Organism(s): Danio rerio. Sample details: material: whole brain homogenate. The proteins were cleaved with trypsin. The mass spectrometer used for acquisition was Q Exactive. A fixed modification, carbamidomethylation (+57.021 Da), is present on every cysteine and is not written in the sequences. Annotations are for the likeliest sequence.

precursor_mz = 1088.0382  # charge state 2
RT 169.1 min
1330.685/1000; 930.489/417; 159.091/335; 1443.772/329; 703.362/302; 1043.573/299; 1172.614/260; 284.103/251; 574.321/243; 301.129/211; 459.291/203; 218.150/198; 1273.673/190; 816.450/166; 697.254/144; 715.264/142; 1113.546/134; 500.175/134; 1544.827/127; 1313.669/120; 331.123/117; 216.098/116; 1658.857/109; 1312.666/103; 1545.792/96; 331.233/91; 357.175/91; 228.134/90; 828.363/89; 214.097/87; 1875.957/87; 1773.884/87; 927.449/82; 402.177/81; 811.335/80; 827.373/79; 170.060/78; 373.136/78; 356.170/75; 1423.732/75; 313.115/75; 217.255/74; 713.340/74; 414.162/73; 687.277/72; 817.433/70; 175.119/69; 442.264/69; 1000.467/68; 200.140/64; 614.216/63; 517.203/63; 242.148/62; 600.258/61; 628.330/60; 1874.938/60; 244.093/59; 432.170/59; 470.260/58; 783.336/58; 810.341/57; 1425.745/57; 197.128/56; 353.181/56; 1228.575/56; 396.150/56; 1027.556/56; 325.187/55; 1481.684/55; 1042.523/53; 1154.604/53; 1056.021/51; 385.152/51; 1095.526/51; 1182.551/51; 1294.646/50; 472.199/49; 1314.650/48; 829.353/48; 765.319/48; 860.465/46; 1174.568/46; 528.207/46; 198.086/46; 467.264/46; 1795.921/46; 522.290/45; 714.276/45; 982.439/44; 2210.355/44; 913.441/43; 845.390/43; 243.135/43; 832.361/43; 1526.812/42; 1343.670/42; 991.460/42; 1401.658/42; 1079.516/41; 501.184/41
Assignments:
218.150  y2+
331.233  y3+
459.291  y4+
574.321  y5+
703.362  y6+
816.450  y7+
930.489  y8+
1043.573  y9+
522.290  y9++
1172.614  y10+
1273.673  y11+
1330.685  y12+
1443.772  y13+
1544.827  y14+
1658.857  y15+
1773.884  y16+
1874.938  y17+
301.129  b2+
402.177  b3+
517.203  b4+
200.140  y2-H2O+
442.264  y4-NH3+
1154.604  y10-H2O+
628.330  y11-H2O++
1312.666  y12-H2O+
1313.669  y12-NH3+
1526.812  y14-H2O+
284.103  b2-NH3+
385.152  b3-NH3+
500.175  b4-NH3+
614.216  b5-NH3+
715.264  b6-NH3+
827.373  b7-H2O+
1079.516  precursor-NH3++
198.086  int. NT-H2O
216.098  int. NT
228.134  int. IN
242.148  int. QI
243.135  int. EI
244.093  int. DQ
313.115  int. NTD-H2O
331.123  int. NTD
357.175  int. EIN
373.136  int. EDQ
432.170  int. TDNT
470.260  int. EINI
159.091  imm(W)
1875.957  y17+ iso1
Peptide call: WNTDNTLGTEINIEDQIAK, 0.90
Modified residues: none
Formula: C93H147N25O35
Matched intensity: 69%
Source protein: Non-selective voltage-gated ion channel VDAC2 (vdac2, Q8AWD0)
Observed mass: 2174.062 Da
Order not shown by the fragments: W1-N2, A18-K19